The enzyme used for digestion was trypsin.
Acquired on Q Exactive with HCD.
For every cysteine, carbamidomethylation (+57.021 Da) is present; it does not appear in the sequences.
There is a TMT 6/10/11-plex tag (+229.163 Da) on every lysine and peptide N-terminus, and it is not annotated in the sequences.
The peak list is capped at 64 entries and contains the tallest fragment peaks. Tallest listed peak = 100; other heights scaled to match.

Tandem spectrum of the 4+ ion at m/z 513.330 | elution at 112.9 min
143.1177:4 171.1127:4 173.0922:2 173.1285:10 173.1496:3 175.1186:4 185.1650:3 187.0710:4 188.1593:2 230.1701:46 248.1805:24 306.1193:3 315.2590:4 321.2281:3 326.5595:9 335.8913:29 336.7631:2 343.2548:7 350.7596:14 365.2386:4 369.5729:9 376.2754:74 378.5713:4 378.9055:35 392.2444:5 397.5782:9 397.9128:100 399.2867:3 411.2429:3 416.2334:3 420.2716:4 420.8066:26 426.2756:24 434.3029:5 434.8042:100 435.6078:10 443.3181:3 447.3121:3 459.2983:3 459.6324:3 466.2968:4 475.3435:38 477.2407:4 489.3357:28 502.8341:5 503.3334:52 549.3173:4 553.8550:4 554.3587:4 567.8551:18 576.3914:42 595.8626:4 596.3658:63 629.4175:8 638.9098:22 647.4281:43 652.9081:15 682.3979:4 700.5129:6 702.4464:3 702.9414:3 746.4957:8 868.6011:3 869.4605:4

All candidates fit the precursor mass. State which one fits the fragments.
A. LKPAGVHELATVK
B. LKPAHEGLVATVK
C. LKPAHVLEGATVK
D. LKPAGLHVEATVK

The answer is LKPAHEGLVATVK, option B. Ion types: b and y; matched: 11 for A, 20 for B, 13 for C and 11 for D.

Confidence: very high
Peaks accounted for: 143.1177 is internal-GL-CO, 171.1127 is internal-GL, 173.0922 is internal-AT, 187.0710 is internal-EG, 230.1701 is tag ion, 315.2590 is a1, 335.8913 is b5^3+, 343.2548 is b1, 350.7596 is b2^2+, 365.2386 is y5-NH3^2+, 376.2754 is y1, 378.9055 is b6^3+, 397.9128 is b7^3+, 399.2867 is b3^2+, 434.8042 is b4^2+, 435.6078 is b8^3+, 475.3435 is y2, 503.3334 is b5^2+, 567.8551 is b6^2+, 576.3914 is y3, 596.3658 is b7^2+, 629.4175 is y4-H2O, 647.4281 is y4, 652.9081 is b8^2+, 700.5129 is b2, 702.4464 is b9^2+, 702.9414 is b9^2+ isotope, 746.4957 is y5, 868.6011 is b4